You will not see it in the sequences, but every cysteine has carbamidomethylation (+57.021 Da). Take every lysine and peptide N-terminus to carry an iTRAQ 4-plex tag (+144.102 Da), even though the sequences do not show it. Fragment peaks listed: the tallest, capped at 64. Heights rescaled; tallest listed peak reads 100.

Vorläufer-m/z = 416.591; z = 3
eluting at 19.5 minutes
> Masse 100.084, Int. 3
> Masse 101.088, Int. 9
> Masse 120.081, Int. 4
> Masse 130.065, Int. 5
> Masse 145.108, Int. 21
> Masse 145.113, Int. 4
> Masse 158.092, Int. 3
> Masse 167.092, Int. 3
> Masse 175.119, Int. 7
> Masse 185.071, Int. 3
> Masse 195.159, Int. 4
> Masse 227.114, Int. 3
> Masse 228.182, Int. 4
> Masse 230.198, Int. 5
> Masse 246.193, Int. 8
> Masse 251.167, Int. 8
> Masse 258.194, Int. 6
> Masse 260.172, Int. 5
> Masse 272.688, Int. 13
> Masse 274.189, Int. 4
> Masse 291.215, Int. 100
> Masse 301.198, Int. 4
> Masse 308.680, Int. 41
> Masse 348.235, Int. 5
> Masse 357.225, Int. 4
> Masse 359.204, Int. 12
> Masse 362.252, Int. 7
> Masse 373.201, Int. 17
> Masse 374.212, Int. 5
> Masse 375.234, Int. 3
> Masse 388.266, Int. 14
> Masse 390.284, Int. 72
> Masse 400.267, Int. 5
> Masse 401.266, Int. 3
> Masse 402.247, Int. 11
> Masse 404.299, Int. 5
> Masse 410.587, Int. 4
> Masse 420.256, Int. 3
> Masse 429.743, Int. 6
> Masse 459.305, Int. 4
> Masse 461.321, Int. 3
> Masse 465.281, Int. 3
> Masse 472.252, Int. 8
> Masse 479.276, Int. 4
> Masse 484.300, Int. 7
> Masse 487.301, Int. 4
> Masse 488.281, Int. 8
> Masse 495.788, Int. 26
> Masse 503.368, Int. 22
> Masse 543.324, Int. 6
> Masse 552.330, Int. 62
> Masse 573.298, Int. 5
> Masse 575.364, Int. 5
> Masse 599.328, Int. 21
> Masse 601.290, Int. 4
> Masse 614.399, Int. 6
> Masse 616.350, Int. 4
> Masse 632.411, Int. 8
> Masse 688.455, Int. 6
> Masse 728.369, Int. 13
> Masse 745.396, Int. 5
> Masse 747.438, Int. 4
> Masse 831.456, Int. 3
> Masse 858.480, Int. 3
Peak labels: 291.215 = y1, 390.284 = y2, 503.368 = y3, 632.411 = y4, 747.438 = y5, 495.788 = y7++, 258.194 = b1, 251.167 = b3++, 616.350 = b4, 308.680 = b4++, 745.396 = b5, 373.201 = b5++, 858.480 = b6, 429.743 = b6++, 479.276 = b7++, 274.189 = y1-NH3, 614.399 = y4-H2O, 484.300 = b3-NH3, 599.328 = b4-NH3, 728.369 = b5-NH3, 230.198 = a1, 410.587 = parent-H2O+++, 145.108 = intact tag
Sequences that fit:
  LSRDELVK - near certain
Modified residues: only the fixed ones; Intensity explained: 59%; Bonds covered: 6 of 7; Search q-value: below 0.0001; Taxon: Homo sapiens; Order taken from the database: S2-R3

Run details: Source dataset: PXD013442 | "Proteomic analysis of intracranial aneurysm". The material is from Homo sapiens. Sample conditions: material: brain vessel tissue; groups in itraq mix: control and three intracranial aneurysm subgroups (pooled). enzyme=trypsin. Peptides were fragmented with HCD and the spectra were recorded on LTQ Orbitrap.